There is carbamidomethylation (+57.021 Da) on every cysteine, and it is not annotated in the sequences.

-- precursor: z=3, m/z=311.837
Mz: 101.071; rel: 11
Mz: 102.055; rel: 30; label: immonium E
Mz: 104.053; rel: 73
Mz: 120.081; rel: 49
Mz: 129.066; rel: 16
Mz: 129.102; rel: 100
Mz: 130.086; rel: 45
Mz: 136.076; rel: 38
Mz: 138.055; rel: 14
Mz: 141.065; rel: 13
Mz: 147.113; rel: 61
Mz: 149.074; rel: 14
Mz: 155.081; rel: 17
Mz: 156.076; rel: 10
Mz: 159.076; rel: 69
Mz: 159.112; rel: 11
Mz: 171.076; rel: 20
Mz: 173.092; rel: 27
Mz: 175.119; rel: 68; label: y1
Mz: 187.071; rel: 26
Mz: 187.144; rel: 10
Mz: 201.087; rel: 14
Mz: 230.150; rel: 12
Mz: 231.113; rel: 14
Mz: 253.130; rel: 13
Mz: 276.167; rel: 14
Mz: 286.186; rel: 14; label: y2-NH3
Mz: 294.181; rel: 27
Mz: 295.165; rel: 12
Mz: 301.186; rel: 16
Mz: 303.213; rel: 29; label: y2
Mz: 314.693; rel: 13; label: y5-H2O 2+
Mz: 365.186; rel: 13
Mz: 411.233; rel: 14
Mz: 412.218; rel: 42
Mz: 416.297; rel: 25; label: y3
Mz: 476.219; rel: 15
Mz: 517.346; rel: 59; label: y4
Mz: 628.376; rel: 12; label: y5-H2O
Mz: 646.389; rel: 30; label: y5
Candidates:
- TDAETLKR [almost certain, 99%]
Modifications: none | Matched intensity: 25% | Backbone bonds with an ion: 5 of 7 | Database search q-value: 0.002 | Stretches of unproven order: T1-A3

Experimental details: Taxon: Drosophila melanogaster. The sample: extract: affinity pull-down. Cleavage enzyme: trypsin. Which instrument and fragmentation? Q Exactive and HCD.